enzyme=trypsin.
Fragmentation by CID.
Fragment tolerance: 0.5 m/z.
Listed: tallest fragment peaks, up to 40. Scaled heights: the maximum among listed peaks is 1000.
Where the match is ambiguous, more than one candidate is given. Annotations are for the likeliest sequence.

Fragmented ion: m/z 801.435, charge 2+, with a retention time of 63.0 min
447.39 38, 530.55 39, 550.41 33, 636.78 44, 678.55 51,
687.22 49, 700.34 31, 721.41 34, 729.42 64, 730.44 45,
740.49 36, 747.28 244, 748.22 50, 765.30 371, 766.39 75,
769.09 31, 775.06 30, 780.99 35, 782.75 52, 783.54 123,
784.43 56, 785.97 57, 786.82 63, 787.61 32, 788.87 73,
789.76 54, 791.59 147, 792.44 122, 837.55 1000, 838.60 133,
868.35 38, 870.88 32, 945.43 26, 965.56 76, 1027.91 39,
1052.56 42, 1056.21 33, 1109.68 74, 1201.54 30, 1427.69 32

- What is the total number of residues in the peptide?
  It has 14 residues.

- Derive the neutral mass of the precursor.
  1600.855 Da = 2 × (m/z − 1.00728).

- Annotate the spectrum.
  636.78 is y11 2+, 740.49 is y6, 747.28 is b7-H2O, 748.22 is b7-H2O 13C, 765.30 is b7, 766.39 is b7 13C, 837.55 is y7, 838.60 is y7 13C, 965.56 is y8, 1052.56 is y9, 1109.68 is y10, 1201.54 is b11, 1427.69 is b13

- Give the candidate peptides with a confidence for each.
  1) LDTYGSQPPIELLR - almost certain

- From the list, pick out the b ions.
  b7, b11 and b13.

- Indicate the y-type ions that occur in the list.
  y6, y7, y8, y9, y10 and y11.